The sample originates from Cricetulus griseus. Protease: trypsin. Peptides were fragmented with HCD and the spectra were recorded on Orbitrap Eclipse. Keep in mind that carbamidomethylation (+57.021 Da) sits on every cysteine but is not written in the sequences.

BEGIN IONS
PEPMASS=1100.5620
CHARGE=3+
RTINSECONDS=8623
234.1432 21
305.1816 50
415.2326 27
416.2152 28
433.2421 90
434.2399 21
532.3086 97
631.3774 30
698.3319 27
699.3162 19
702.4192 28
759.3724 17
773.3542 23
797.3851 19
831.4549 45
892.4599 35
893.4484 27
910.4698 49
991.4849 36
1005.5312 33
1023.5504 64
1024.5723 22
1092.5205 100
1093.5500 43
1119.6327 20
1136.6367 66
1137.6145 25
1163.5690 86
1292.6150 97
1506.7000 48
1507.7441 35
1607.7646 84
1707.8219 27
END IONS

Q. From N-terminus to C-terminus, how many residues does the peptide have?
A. Peptide length = 31 residues.

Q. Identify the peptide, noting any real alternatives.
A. TASQYFVLLILTDGAVTDVEATCEAVVQASK
Probability: 99%

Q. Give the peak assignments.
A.
y2+	234.14
y3+	305.18
y4-H2O+	415.23
y4-NH3+	416.22
y4+	433.24
y5+	532.31
y6+	631.38
y7+	702.42
b7+	797.39
y8+	831.45
b8-H2O+	892.46
b8-NH3+	893.45
b8+	910.47
y9+	991.48
b9-H2O+	1005.53
b9+	1023.55
y10+	1092.52
b10+	1136.64
y11+	1163.57
y12+	1292.62
y14+	1506.70
y15+	1607.76

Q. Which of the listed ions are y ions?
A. y2, y3, y4, y5, y6, y7, y8, y9, y10, y11, y12, y14 and y15.

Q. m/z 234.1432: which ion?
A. The ion at m/z 234.1432 is y2+, corresponding to the last 2 residues (SK), charge 1+.

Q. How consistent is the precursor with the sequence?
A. The error is 0.0 ppm, given a calculated m/z of 1100.5620.

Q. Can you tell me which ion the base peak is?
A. m/z 1092.5205 is labelled y10+, which refers to the last 10 residues (TCEAVVQASK), charge 1+.